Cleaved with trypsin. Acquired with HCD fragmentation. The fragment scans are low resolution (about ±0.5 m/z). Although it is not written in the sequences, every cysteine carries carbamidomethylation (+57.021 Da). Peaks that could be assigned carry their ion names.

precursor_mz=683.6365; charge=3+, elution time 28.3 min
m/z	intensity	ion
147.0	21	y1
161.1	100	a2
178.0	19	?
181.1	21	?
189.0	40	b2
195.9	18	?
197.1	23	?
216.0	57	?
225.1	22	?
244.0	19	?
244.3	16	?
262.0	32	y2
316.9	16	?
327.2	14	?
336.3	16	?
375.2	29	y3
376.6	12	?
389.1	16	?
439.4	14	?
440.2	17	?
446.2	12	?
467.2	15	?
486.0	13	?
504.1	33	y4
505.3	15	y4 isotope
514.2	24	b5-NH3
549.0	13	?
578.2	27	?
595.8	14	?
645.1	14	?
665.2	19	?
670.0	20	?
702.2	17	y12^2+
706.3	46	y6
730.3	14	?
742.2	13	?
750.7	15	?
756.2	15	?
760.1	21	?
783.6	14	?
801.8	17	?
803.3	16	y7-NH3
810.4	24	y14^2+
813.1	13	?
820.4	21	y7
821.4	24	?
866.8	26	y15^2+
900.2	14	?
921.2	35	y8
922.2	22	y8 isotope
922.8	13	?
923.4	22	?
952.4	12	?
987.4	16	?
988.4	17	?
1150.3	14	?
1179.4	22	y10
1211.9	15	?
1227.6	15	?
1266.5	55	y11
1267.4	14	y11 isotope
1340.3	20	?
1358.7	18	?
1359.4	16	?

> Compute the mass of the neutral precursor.
By the relation M = (m/z − 1.00728) × 3, M is 2047.888 Da.

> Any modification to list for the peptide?
Yes, it is modified: formylation on S17.

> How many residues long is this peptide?
Length: 18 residues.

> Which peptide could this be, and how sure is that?
- TSQLTDHSEETNSDELS[Formyl]K [90%]